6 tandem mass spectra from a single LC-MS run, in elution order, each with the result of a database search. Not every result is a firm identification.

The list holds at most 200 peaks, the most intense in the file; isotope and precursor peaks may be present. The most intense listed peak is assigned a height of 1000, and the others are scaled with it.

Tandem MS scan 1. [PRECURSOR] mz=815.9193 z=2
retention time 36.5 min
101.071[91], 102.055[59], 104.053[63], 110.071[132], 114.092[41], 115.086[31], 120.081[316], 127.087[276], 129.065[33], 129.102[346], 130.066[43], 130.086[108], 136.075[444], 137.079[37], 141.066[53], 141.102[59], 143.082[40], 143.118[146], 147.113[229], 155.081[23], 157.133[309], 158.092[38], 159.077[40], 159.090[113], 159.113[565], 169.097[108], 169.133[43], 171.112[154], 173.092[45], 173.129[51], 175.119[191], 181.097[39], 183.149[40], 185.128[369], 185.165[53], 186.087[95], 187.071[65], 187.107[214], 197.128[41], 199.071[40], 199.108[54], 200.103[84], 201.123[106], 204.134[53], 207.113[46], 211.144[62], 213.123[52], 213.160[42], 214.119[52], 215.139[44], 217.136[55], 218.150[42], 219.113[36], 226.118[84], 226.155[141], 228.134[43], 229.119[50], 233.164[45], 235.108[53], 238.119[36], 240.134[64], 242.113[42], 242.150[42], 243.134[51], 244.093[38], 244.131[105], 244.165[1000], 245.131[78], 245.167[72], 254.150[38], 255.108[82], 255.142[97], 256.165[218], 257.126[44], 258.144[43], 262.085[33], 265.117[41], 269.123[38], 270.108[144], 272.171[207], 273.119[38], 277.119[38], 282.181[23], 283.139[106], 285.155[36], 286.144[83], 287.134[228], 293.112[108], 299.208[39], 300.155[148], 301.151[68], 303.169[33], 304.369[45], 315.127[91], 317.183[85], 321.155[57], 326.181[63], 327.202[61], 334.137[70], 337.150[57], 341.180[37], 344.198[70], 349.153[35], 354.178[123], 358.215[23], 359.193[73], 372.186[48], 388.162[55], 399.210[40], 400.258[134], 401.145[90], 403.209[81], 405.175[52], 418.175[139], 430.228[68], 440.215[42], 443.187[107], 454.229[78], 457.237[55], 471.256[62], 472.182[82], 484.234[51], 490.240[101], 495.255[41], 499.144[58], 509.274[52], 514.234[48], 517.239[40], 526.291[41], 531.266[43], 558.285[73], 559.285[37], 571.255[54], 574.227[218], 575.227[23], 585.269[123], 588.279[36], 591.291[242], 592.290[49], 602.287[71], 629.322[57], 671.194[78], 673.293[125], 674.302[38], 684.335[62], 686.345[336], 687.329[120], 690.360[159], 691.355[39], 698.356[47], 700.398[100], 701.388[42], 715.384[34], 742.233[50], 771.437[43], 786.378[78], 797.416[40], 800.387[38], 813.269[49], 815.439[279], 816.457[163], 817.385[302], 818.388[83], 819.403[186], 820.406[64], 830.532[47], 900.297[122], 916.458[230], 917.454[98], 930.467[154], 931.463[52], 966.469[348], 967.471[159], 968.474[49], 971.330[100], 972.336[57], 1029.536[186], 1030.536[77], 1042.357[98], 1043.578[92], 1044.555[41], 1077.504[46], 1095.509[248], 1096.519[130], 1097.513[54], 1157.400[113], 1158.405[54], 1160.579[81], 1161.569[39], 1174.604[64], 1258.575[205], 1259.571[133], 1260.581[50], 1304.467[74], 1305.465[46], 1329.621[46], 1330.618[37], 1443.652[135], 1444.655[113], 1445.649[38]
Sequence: unknown

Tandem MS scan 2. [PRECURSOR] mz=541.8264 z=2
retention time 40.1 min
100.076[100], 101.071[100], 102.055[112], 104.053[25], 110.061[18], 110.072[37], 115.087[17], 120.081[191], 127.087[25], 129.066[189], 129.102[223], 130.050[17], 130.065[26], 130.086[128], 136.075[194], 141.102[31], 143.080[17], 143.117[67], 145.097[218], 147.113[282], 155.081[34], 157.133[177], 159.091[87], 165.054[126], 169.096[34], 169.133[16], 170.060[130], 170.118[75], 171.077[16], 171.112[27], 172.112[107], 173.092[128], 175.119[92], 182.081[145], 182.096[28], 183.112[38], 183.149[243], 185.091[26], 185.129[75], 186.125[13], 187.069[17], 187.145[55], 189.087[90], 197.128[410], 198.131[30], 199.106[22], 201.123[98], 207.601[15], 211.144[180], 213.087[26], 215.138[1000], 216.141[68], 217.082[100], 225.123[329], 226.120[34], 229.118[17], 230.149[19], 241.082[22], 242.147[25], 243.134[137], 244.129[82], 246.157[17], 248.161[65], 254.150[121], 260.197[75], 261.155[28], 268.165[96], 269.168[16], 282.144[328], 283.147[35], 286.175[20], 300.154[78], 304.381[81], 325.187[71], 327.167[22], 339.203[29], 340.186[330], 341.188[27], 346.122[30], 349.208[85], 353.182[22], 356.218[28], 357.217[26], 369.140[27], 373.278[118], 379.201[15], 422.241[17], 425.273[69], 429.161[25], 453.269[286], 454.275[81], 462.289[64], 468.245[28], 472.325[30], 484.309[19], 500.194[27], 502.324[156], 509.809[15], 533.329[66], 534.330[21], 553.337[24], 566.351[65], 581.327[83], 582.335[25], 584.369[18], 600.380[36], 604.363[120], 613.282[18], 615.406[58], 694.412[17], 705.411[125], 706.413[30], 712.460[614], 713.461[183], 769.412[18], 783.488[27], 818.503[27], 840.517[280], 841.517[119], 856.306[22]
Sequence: unidentified

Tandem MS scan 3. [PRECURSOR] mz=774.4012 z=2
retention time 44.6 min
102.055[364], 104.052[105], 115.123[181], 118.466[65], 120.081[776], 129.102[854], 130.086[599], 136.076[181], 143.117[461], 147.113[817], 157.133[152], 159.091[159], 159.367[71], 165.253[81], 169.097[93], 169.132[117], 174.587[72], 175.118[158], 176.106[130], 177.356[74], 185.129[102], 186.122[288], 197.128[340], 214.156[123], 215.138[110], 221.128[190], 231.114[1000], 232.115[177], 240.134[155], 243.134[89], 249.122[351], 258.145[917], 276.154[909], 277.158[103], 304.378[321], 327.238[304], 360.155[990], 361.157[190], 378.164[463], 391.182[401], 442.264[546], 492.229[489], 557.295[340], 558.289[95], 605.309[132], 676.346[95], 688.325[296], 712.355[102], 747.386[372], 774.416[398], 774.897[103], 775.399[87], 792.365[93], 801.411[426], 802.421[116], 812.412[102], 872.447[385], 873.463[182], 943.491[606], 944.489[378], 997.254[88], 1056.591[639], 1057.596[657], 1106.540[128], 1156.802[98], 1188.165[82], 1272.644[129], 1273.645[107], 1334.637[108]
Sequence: K[Methyl]AIDDMIAALTDEK (90%)
Annotation: immonium E at 102.06; immonium M at 104.05; a1 at 115.12; y1-H2O at 129.10; y1-NH3 at 130.09; y1 at 147.11; int(AI-CO) at 157.13; int(AI) at 185.13; b2-NH3 at 197.13; b2 at 214.16; int(LT) at 215.14; y2-H2O at 258.15; y2 at 276.15; y2 isotope at 277.16; b3 at 327.24; int(DMI) at 360.16; int(DMI) isotope at 361.16; y3 at 391.18; b4 at 442.26; y4 at 492.23; b5 at 557.30; y5 at 605.31; y6 at 676.35; b6 at 688.33; y7 at 747.39; b7 at 801.41; b7 isotope at 802.42; b8 at 872.45; b9 at 943.49; b9 isotope at 944.49; b10 at 1056.59; b10 isotope at 1057.60; y10 at 1106.54; b12 at 1272.64; b12 isotope at 1273.65; y12 at 1334.64

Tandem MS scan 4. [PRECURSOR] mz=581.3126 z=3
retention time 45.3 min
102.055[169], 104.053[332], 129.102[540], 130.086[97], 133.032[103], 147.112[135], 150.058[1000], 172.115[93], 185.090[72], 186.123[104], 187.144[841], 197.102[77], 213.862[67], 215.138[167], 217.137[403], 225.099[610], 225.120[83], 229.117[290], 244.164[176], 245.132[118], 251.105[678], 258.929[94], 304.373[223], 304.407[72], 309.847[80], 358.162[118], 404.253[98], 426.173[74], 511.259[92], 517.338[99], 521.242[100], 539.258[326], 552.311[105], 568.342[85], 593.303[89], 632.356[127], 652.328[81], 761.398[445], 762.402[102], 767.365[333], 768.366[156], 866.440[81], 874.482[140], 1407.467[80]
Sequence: SHSGGILDVLEDLKEK isolated at M+2 (99%)
Annotation: immonium E at 102.06; y1-H2O at 129.10; y1-NH3 at 130.09; y1 at 147.11; a2 at 197.10; b2 at 225.10; int(LED) at 358.16; y3 at 404.25; b5 at 426.17; a6 at 511.26; y4 at 517.34; b6-H2O at 521.24; b6 at 539.26; y5 at 632.36; b7 at 652.33; y6 at 761.40; y6 isotope at 762.40; b8 at 767.37; b8 isotope at 768.37; b9 at 866.44; y7 at 874.48

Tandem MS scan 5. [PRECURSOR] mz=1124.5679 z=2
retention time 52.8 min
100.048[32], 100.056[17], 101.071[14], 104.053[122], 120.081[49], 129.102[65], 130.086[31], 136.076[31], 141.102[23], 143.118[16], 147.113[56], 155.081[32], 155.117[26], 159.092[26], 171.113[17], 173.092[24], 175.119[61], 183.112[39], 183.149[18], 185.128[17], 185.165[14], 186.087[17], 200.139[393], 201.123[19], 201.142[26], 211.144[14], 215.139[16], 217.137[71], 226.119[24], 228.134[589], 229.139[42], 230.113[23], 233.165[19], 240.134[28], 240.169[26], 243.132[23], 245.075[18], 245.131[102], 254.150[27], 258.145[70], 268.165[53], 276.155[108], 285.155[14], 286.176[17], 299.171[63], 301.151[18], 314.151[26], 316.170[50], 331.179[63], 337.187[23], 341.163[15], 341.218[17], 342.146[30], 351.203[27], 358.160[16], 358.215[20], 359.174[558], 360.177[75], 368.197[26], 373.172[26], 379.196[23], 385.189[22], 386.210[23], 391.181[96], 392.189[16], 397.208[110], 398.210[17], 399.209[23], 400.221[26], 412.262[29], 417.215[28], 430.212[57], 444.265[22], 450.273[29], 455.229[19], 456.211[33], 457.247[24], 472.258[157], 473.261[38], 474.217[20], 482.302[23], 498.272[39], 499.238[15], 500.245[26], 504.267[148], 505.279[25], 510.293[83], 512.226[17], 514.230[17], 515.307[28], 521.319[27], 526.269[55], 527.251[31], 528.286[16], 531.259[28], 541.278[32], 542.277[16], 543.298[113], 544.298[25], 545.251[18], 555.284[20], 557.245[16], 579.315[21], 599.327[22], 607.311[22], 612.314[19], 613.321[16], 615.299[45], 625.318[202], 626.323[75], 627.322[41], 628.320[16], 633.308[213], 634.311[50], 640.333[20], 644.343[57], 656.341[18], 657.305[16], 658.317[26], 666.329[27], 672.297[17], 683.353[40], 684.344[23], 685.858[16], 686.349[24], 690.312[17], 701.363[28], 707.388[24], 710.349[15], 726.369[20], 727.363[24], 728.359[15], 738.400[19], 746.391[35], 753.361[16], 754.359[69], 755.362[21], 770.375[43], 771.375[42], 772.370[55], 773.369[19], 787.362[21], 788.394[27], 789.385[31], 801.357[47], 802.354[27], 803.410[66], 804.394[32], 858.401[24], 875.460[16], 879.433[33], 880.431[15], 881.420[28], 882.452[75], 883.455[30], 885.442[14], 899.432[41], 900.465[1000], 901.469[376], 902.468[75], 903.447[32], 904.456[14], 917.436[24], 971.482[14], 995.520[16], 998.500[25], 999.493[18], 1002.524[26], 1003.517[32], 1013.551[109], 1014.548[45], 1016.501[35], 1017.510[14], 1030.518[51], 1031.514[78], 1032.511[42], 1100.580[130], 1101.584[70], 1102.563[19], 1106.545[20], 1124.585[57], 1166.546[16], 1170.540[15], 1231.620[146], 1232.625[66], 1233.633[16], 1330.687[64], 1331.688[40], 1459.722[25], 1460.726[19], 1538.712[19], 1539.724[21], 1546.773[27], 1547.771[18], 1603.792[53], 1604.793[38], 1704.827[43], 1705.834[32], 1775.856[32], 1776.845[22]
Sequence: NIMLATGSEVMSLPGIELDEK isolated at M+1 (99%)
Annotation: immonium M at 104.05; y1-H2O at 129.10; y1-NH3 at 130.09; int(GI-CO) at 143.12; y1 at 147.11; int(PG) at 155.08; int(GI) at 171.11; int(AT) at 173.09; int(SL-H2O) at 183.11; int(LP-CO) at 183.15; int(LA) at 185.13; a2 at 200.14; int(SL) at 201.12; a2 isotope at 201.14; int(LP) at 211.14; int(IE-CO) at 215.14; int(IM-CO) at 217.14; b2 at 228.13; b2 isotope at 229.14; int(ATG) at 230.11; int(IE) at 243.13; int(DE) at 245.08; int(IM) at 245.13; y2-H2O at 258.15; int(LPG) at 268.17; y2 at 276.16; int(LAT) at 286.18; int(MLA) at 316.17; a3 at 331.18; b3-H2O at 341.16; b3-NH3 at 342.15; int(ELD) at 358.16; int(IML) at 358.22; b3 at 359.17; b3 isotope at 360.18; y3-H2O at 373.17; y3 at 391.18; int(PGIE) at 397.21; int(PGIE) isotope at 398.21; int(MLAT) at 417.22; a4 at 444.27; b4-NH3 at 455.23; b4 at 472.26; b4 isotope at 473.26; y4 at 504.27; int(PGIEL) at 510.29; b5-NH3 at 526.27; b5 at 543.30; b5 isotope at 544.30; y11-H2O++ at 607.31; y5-H2O at 615.30; int(PGIELD) at 625.32; int(PGIELD) isotope at 626.32; int(PGIELD) 2nd isotope at 627.32; int(PGIELD) 3rd isotope at 628.32; y5 at 633.31; y5 isotope at 634.31; b6 at 644.34; b7-H2O at 683.35; b7 at 701.36; y6 at 746.39; b8 at 788.39; y7 at 803.41; y17-H2O++ at 879.43; y8-H2O at 882.45; y8-H2O isotope at 883.46; b9-H2O at 899.43; y8 at 900.47; y8 isotope at 901.47; y8 2nd isotope at 902.47; b9 at 917.44; b10-H2O at 998.50; y9 at 1013.55; y9 isotope at 1014.55; b10 at 1016.50; b10 isotope at 1017.51; y10 at 1100.58; y10 isotope at 1101.58; y11 at 1231.62; y11 isotope at 1232.63; y11 2nd isotope at 1233.63; y12 at 1330.69; y12 isotope at 1331.69; y13 at 1459.72; y13 isotope at 1460.73; y14 at 1546.77; y14 isotope at 1547.77; y15 at 1603.79; y15 isotope at 1604.79; y16 at 1704.83; y16 isotope at 1705.83; y17 at 1775.86; y17 isotope at 1776.85

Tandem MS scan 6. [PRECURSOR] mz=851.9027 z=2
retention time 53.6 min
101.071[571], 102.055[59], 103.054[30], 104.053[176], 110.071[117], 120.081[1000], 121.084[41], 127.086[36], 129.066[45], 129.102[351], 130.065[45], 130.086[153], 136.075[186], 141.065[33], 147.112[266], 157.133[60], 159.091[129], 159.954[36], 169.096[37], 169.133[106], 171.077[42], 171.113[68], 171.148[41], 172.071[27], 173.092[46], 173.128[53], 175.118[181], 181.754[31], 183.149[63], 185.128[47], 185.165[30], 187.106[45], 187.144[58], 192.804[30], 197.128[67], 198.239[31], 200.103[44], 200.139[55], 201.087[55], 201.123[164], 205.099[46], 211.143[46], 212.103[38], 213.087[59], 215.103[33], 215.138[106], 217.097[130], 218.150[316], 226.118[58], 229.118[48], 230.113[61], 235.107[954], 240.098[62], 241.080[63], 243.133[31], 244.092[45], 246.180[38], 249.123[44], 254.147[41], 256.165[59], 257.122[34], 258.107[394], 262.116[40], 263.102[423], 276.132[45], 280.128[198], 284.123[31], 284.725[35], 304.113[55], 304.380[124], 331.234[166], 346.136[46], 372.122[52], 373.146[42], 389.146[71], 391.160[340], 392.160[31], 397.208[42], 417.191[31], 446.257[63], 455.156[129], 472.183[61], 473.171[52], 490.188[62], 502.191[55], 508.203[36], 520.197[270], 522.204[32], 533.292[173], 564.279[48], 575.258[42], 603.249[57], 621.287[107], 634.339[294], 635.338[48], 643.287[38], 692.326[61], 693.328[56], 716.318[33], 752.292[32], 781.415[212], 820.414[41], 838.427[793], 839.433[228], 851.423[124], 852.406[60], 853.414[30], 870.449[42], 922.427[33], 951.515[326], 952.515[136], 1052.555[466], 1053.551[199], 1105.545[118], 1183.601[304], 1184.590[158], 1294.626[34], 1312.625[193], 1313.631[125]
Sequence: N[Deamidated]FQEMTLGFTSDIAK (98%)
Annotation: immonium Q at 101.07; immonium E at 102.06; immonium M at 104.05; immonium F at 120.08; immonium F isotope at 121.08; y1-H2O at 129.10; y1-NH3 at 130.09; y1 at 147.11; int(IA-CO) at 157.13; int(LG) at 171.11; int(IA) at 185.13; int(TL-CO) at 187.14; int(TL-H2O) at 197.13; y2-H2O at 200.14; y2-NH3 at 201.12; int(TL) at 215.14; y2 at 218.15; int(DI) at 229.12; int(QE-CO) at 230.11; a2 at 235.11; int(QE-H2O) at 240.10; int(FT) at 249.12; int(QE) at 258.11; b2 at 263.10; int(FQ) at 276.13; int(TSD) at 304.11; y3 at 331.23; b3-H2O at 373.15; int(QEM) at 389.15; b3 at 391.16; b3 isotope at 392.16; y4 at 446.26; b4-H2O at 502.19; b4 at 520.20; y5 at 533.29; y6 at 634.34; y6 isotope at 635.34; b6 at 752.29; y7 at 781.42; y8-H2O at 820.41; y8 at 838.43; y8 isotope at 839.43; y9 at 951.52; y9 isotope at 952.52; y10 at 1052.56; y10 isotope at 1053.55; y11 at 1183.60; y12-H2O at 1294.63; y12 at 1312.63; y12 isotope at 1313.63

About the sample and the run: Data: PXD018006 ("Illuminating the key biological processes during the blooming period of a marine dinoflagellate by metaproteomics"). Derived from Prorocentrum donghaiense. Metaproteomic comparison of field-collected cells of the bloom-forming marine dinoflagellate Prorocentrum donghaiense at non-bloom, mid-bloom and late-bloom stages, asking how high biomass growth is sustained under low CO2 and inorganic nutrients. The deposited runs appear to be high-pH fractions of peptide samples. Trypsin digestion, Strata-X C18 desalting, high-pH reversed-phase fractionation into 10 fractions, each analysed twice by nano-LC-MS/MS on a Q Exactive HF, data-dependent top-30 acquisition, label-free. Conditions of this sample: material: cells (field phytoplankton); setting: coastal sea, dinoflagellate bloom area; extract: tryptic peptides, high-pH reversed-phase fraction. Enzyme: trypsin. Which instrument and fragmentation? Q Exactive HF and HCD.